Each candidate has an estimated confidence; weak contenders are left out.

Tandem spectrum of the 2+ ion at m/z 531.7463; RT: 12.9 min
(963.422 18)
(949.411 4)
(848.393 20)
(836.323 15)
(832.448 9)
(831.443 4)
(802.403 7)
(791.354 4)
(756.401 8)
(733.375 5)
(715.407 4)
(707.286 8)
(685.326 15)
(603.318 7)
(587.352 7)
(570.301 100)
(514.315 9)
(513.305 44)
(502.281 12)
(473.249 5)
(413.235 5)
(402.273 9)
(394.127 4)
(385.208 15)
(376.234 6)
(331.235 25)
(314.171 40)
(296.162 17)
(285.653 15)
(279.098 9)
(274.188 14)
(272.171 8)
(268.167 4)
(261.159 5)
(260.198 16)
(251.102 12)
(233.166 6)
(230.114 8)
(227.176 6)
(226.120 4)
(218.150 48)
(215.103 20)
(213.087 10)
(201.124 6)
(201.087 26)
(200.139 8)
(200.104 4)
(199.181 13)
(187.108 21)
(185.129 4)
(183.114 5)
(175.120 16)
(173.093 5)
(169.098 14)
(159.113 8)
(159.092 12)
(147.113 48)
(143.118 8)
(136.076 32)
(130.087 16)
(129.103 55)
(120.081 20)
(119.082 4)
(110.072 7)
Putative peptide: VDYDPSNPR
Confidence: 99%
Mods: none | Chemical formula: C45H67N13O17 | Monoisotopic mass: 1061.4778 Da | Error: +0.2 ppm | Intensity explained: 29% | Cleavages seen: 7 of 8 | Neutral mass: 1061.478 Da
Peak annotations: 175.120 (y(1)), 272.171 (y(2)), 473.249 (y(4)), 570.301 (y(5)), 285.653 (y(5)^2), 685.326 (y(6)), 848.393 (y(7)), 963.422 (y(8)), 215.103 (b(2)), 187.108 (a(2)), 394.127 (int. DYD), 136.076 (immonium Y)

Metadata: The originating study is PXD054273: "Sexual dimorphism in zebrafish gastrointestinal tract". This one is from Danio rerio. Recorded for this sample: material: gastrointestinal tract. Protease for the digest: trypsin. Fragment spectra were generated by HCD and measured on Q Exactive HF.